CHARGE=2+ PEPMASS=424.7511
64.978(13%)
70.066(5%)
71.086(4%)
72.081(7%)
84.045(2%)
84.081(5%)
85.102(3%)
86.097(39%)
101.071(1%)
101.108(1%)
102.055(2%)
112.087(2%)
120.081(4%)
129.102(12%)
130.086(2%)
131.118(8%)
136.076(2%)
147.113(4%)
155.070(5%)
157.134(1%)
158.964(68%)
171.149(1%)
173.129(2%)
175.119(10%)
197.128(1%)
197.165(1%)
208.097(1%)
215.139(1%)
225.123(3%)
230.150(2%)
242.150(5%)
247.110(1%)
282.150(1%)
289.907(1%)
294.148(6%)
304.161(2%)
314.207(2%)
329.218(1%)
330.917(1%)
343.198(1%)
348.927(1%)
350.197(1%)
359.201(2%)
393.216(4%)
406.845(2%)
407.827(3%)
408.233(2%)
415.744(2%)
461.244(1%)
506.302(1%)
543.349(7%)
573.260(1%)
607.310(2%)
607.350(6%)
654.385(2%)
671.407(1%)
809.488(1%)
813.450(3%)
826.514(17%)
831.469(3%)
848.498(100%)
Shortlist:
#1 LQTIVM[+15.9949]K: 70%
Observed mass: 847.488 Da
Peak assignments: 72.081 imm. V; 84.045 imm. Q-NH3; 84.081 imm. K-NH3; 86.097 imm. L/I; 101.071 imm. Q; 101.108 imm. K; 129.102 y1-H2O; 130.086 y1-NH3; 147.113 y1; 225.123 b2-NH3; 230.150 y2-CH4SO; 242.150 b2; 294.148 y2; 314.207 internal TIV; 329.218 y3-CH4SO; 343.198 b3; 359.201 y6-H2O²⁺; 393.216 y3; 415.744 parent-H2O²⁺; 461.244 internal TIVM[+15.9949]; 506.302 y4; 543.349 y5-CH4SO; 607.350 y5; 671.407 y6-CH4SO

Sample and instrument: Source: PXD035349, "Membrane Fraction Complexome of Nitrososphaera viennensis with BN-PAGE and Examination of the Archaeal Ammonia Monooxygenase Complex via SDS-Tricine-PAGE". Sample: Nitrososphaera viennensis EN76. Recorded for this sample: strain: EN76; material: membrane fraction; medium: freshwater medium with ammonium chloride and pyruvate; setting: continuous bioreactor culture; extract: n-dodecyl-beta-D-maltoside solubilised membrane proteins, gel bands. Digestion enzyme: trypsin. Note that the instrument was Q Exactive HF. Charge deconvolution was applied to those fragments whose charge was readable.